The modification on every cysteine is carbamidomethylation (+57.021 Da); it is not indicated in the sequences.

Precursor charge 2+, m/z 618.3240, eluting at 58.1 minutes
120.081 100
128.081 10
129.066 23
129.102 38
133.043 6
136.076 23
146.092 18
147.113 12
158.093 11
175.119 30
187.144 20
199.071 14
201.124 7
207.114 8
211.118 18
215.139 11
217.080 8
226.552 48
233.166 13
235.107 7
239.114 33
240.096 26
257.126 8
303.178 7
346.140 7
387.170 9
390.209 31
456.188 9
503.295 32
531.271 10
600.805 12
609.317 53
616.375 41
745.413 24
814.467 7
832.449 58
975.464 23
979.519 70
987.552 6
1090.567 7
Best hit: QQFSELLSQR [confident, 99%]
Molecular formula: C53H86N16O18
Calculated mass: 1234.6306 Da
Mass error: +2.3 ppm
Matched intensity: 65%
Cleavages seen: 8 of 9
Neutral mass: 1234.633 Da
Matched peaks: imm F (120.081) | y(1)-NH3 (158.093) | y(1) (175.119) | internal SE-H2O (199.071) | internal LS (201.124) | internal FS-CO (207.114) | internal SE (217.080) | internal FS (235.107) | b(2)-H2O (239.114) | b(2)-NH3 (240.096) | b(2) (257.126) | y(2) (303.178) | b(3)-NH3 (387.170) | y(3) (390.209) | y(4) (503.295) | prec-H2O^2 (609.317) | y(5) (616.375) | y(6) (745.413) | y(7) (832.449) | y(8) (979.519) | y(9)-NH3 (1090.567)

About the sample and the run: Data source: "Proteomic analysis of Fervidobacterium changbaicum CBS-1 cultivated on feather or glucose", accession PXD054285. Taxon: Fervidobacterium changbaicum. Sample conditions: strain: CBS-1; genome: CP026721. The proteins underwent trypsin digestion. The mass spectrometer used for acquisition was Orbitrap Exploris 480.